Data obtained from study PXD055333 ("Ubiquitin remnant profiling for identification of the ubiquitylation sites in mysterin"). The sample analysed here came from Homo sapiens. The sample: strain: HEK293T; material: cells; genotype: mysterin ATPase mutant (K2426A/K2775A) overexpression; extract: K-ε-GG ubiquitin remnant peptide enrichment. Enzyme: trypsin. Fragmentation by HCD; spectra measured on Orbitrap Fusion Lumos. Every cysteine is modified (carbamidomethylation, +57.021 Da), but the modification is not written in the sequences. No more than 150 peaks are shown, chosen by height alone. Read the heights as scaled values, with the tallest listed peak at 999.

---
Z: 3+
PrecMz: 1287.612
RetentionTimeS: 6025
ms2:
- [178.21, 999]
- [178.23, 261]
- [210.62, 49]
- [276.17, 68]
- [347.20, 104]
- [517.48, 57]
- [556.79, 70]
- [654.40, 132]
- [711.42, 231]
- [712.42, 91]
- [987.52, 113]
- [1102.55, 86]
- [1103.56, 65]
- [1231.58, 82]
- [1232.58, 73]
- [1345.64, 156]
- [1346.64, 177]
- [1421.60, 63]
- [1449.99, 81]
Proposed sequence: ATNPLNK(+114.04)ELDWASINGFCEQLNEDFEGPPLATR
Reliability: 90%
Alternatives: none in contention
Mods: a diglycine remnant of ubiquitin on K7; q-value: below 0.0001; Stretches of unproven order: A1-L21, F25-E26, P28-L30, T32-R33
Annotation: 276.17 y2 | 347.20 y3 | 654.40 y6 | 711.42 y7 | 987.52 y9 | 1102.55 y10 | 1231.58 y11 | 1345.64 y12 | 712.42 y7 M+1 | 1103.56 y10 M+1 | 1232.58 y11 M+1 | 1346.64 y12 M+1